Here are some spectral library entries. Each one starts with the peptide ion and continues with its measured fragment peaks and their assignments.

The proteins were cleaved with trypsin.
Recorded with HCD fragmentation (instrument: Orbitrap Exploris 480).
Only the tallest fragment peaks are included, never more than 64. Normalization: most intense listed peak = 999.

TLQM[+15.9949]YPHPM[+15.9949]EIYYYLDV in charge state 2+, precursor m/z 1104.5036
<peaks>
129.1022   190
136.0759   999 = imm Y
143.1181   80
147.1129   94
171.1127   64
175.1193   81
187.1441   293 = a2
201.1229   102
215.1388   161 = b2
228.9896   64
229.1177   238
233.1129   129 = y2
249.1594   220
260.1966   129
277.1540   127
299.1387   294
312.1548   71
327.1341   285
330.1679   70
343.1978   93 = b3
392.1816   140 = YLD internal
399.2249   164
490.2350   72 = b4
530.2635   176
580.2455   74
593.3369   66
630.7760   80 = b10++
643.3486   77
653.2883   61 = b5
661.7785   65
673.3165   89
687.3129   163 = b11++
721.3304   80 = PHPM[+15.9949]EI internal
768.8478   77 = b12++
769.3498   102 = y12-H2O++
884.4030   91
887.4085   89 = b7
1032.5293   263
1047.4489   84
1064.5299   393
1072.5746   116
1086.5692   73
1087.5675   83
1130.5209   66
1131.4978   64 = b9
1261.5605   67
1271.6659   166
1272.6650   242
1309.6235   86 = b11-CH4SO
1311.5873   61
1335.6550   135
1336.6622   207
1349.7424   69
1357.6055   60
1358.6102   69
1373.6100   150 = b11
1472.6864   113 = b12-CH4SO
1501.7924   70
1536.6909   140 = b12
1565.8019   99
1635.7681   88
1636.7562   116
1699.7501   105 = b13
1700.7274   93
</peaks>
Chance of being right: 0.99

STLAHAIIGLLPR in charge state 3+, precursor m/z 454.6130
<peaks>
120.0807   383
129.1021   999
130.0651   178
130.0861   165
132.0810   128
136.0758   333
141.0662   81
143.0455   84
143.0821   99
147.0448   63
147.1127   231
157.1339   98
159.0916   650
161.0927   74 = a2
170.0609   108
175.1186   143 = y1
185.1291   86
189.0882   80 = b2
197.1283   824
199.1803   392
201.1236   146
209.1037   85
217.1334   70
225.1232   182
227.1755   340
228.9795   150
229.1198   73
243.1343   66
255.1453   81 = y2-NH3
258.1464   85
272.1711   123 = y2
274.1184   300
276.1577   116
284.1400   177
302.1135   167
327.1924   129
333.7015   69
356.2170   142
369.1885   83
385.2555   88 = y3
393.2267   63
413.1790   131
418.2307   83
462.2316   149
495.3123   112 = y9++
498.2372   73
498.3407   78 = y4
516.3156   108
532.3249   149
555.3617   348 = y5
559.2875   609
568.7835   96
581.2964   124 = b6
653.3712   105
668.4455   150 = y6
682.3646   139
687.3823   104
688.3795   114
694.3906   88 = b7
746.4130   125
781.5302   93 = y7
834.4550   88
835.4574   124
852.5719   108 = y8
</peaks>
Chance of being right: 0.99

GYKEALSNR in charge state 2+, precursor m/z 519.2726
<peaks>
129.1022   999
130.0862   30
136.0758   130 = imm Y
147.1129   66
158.0929   23 = y1-NH3
175.1192   89 = y1
183.1498   19
193.0969   82 = a2
201.1238   16
211.1441   15
213.1247   15
228.1698   47
240.1357   25
245.1253   42
249.1602   26
258.1457   24
286.1394   35
307.1460   29
309.1423   35
349.1855   16 = b3
357.2145   35
376.1942   24 = y3
391.2353   21
401.2211   17
406.2247   68
409.2333   62 = y7++
410.1898   20
438.2234   15
449.2021   19
460.2427   21
460.7462   28
465.2140   20
466.2131   34
467.2115   72
468.2079   35
468.7564   30
469.2585   119
478.2320   20 = b4
487.7564   79
489.2795   54 = y4
501.2723   40
502.2596   33
510.2515   35
510.7531   56 = p-NH3++
560.3146   122 = y5
578.2982   16
579.2973   37
580.2975   71
581.2986   76
662.3532   19 = b6
674.3900   19
678.3657   23
679.3657   67
680.3679   74
689.3580   206 = y6
760.3804   24
790.3987   27
791.3990   71
807.4137   24
808.4102   110
809.4110   226
811.4359   31
817.4523   66 = y7
937.5054   31
</peaks>
Chance of being right: 0.99

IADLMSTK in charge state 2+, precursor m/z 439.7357
<peaks>
120.0811   81
127.0754   25
127.0866   80
129.1022   281 = y1-H2O
130.0862   175 = y1-NH3
136.0759   387
143.1178   27
147.1128   328 = y1
157.1337   653 = a2
162.0921   101
167.0817   54
171.0789   32
173.1286   243
185.1285   332 = b2
185.1636   49
187.1076   25
199.1809   29
201.1231   152 = DL-CO internal
213.1230   60
219.0812   27 = MS internal
223.1084   63
228.9636   57
228.9944   57
229.1179   129 = DL internal
230.1491   49 = y2-H2O
233.1650   32
245.1298   74 = LM internal
248.1609   221 = y2
251.1014   48
273.1227   135
282.1451   52 = b3-H2O
290.1505   44
299.1387   37
300.1544   287 = b3
310.1770   150
317.1820   31 = y3-H2O
335.1920   435 = y3
335.2387   31
335.7034   41
355.2004   25
360.1581   84 = DLM internal
375.1809   68
385.2439   26
405.1820   51
429.1795   31
431.1957   45 = ADLM internal
447.1883   30 = DLMS internal
448.2284   27
466.2345   257 = y4
530.2294   31
560.2698   133
576.3206   30
578.3237   44
579.3162   269 = y5
648.3151   24
675.3889   43
676.3615   39
677.3954   67
694.3436   656 = y6
729.3619   29
736.3812   46
747.3740   83 = y7-H2O
764.3747   56
765.3802   999 = y7
</peaks>
Chance of being right: 0.99